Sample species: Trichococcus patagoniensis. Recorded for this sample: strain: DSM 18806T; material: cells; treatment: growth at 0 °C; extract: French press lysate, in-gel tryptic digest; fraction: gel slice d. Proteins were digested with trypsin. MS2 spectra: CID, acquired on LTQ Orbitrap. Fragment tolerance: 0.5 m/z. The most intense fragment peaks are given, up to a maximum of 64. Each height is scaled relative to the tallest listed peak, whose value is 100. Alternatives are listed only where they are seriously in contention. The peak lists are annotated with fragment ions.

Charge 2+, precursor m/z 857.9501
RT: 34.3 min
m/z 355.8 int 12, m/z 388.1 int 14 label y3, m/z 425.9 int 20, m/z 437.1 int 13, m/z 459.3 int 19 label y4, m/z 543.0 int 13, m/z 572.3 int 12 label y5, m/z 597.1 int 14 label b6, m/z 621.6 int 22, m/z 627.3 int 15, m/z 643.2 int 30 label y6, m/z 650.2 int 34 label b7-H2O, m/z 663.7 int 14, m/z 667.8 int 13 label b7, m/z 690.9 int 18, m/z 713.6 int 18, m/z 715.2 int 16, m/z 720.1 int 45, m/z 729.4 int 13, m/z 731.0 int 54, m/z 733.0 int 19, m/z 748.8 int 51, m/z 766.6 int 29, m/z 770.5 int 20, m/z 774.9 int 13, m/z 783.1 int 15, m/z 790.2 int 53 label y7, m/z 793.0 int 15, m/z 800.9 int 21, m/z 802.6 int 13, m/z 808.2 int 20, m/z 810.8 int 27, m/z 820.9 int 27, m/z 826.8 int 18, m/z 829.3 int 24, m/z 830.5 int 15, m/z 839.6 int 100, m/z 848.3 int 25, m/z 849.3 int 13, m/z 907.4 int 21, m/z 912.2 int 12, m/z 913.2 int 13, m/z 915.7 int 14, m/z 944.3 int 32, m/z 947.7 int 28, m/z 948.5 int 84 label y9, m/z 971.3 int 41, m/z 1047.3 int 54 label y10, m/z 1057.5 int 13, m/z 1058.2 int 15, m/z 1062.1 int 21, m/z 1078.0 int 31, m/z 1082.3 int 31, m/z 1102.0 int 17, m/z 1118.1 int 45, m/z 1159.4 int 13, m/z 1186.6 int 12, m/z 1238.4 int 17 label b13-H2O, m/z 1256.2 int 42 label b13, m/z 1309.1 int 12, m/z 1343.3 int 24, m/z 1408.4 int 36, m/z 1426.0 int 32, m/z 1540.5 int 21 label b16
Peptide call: YTSSGTAVGTFALAVNR
Confidence in the match: secure
Explained intensity: 25%; Bond coverage: 9 of 16; Protein match: Single-stranded DNA-binding protein (C8U37_11359, A0A2T5IIM9); Residues: 19-35; Organism: Trichococcus patagoniensis; Order not fixed by the main ion series: Y1-T6, G9-T10, V15-N16